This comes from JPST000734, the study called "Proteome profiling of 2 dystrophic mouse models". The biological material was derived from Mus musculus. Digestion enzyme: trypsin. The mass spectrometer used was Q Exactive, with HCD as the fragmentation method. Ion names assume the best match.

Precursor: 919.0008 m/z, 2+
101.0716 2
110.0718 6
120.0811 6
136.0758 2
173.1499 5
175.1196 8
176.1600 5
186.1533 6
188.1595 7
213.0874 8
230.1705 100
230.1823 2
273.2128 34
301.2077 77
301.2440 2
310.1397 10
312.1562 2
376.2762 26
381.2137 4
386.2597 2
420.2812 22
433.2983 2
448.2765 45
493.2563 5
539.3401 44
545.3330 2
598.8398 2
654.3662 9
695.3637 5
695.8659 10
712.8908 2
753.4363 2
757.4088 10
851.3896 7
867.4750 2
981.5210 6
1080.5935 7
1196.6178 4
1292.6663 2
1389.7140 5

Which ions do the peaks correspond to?
230.1705 → tag ion
301.2077 → b1
448.2765 → b2
539.3401 → y2
273.2128 → a1
376.2762 → y1
420.2812 → a2
757.4088 → b5
310.1397 → internal PPD
654.3662 → y3
213.0874 → internal PD
1080.5935 → y8
120.0811 → immonium F
981.5210 → y7
1389.7140 → y11
695.3637 → y11^2+
1292.6663 → y10
867.4750 → y5
753.4363 → y4
136.0758 → immonium Y
545.3330 → b3
312.1562 → internal PDV

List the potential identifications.
1. [+229.1629]-AFPPDVGGNVDYK[+229.1629]: 99%

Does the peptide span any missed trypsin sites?
No.